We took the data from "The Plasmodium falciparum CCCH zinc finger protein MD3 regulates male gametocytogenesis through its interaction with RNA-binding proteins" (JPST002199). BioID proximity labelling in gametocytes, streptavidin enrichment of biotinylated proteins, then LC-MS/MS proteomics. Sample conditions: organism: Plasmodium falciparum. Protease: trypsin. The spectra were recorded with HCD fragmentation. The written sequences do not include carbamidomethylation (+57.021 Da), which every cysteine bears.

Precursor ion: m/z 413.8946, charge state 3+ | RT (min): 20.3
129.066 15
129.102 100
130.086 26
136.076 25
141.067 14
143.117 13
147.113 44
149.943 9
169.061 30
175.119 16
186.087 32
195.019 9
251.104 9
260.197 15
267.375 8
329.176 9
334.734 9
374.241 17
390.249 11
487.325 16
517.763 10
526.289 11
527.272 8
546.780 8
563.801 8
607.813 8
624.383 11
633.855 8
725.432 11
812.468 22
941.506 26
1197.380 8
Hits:
- IGQESTHINIK, probability 0.99
Modified residues: none | Formula: C53H90N16O18 | Theoretical neutral mass: 1238.6619 Da | Mass error: +0.1 ppm | Share of listed intensity explained: 54% | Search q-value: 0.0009 | Order taken from the database: G2-Q3
Labelled peaks:
| m/z | ion |
|---|---|
| 129.102 | y1-H2O |
| 130.086 | y1-NH3 |
| 143.117 | a2 |
| 147.113 | y1 |
| 260.197 | y2 |
| 374.241 | y3 |
| 487.325 | y4 |
| 563.801 | y10++ |
| 624.383 | y5 |
| 725.432 | y6 |
| 812.468 | y7 |
| 941.506 | y8 |